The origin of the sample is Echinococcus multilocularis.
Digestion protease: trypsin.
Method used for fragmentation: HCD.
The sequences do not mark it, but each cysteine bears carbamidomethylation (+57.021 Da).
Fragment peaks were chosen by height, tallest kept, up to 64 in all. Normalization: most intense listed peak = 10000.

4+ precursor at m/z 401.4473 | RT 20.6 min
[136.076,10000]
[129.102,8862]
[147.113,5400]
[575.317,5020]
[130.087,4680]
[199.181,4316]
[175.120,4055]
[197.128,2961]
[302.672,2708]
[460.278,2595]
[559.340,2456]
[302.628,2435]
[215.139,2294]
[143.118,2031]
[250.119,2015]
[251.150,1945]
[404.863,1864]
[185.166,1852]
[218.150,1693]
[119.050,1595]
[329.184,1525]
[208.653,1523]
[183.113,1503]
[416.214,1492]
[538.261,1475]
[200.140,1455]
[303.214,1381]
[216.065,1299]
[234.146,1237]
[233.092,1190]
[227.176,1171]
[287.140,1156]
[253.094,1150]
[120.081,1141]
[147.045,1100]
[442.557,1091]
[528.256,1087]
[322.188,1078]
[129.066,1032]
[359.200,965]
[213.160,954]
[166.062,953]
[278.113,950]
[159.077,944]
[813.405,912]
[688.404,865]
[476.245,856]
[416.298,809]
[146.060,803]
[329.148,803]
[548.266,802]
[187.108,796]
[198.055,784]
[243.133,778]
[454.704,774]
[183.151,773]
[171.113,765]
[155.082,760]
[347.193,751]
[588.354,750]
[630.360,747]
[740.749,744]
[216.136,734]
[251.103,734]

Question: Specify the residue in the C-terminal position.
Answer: That is lysine (K).

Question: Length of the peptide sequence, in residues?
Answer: Its length is 13 residues.

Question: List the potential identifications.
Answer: NYLHYNLHDQASK
Conf.: near certain

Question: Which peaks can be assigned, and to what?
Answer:
mz,ion
147.113,y1
234.146,y2
548.266,y5
538.261,y9++
404.863,y10+++
442.557,y11+++
278.113,b2
528.256,b4
129.102,y1-H2O
130.087,y1-NH3
216.136,y2-H2O
416.214,y4-NH3
250.119,a2
136.076,Imm-Y

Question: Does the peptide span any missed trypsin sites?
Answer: None.

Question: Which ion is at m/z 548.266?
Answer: m/z 548.266, ion y5, the last 5 residues (DQASK), charge 1+.